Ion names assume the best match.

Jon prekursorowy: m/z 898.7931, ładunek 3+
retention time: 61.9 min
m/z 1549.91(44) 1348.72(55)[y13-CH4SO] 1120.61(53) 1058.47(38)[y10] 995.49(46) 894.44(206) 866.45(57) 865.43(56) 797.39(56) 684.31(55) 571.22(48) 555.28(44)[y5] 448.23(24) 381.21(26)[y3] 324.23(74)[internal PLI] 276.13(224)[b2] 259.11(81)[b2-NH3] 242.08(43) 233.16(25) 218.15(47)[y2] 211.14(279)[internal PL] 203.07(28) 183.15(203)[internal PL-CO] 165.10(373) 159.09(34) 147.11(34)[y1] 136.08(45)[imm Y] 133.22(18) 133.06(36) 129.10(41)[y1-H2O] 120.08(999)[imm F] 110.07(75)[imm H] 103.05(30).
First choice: FQPLIFNDGHIIQIEGM(+15.99)GISSYAK (prob. 0.90)
Formula: C123H188N30O36S | Monoisotopic mass: 2693.3523 Da | Mass error: +1.9 ppm | Backbone bonds with an ion: 6 of 23 | Protein match: Thiamine ABC transporter thiamine-binding protein (TPE_0301, S5ZJR9) | Observed mass: 2693.357 Da

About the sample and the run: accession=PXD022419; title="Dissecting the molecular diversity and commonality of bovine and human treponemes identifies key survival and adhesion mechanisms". Experimental condition: organism: Treponema pedis; material: cell pellet. The peptides come from proteins digested with trypsin. Instrument used: Q Exactive.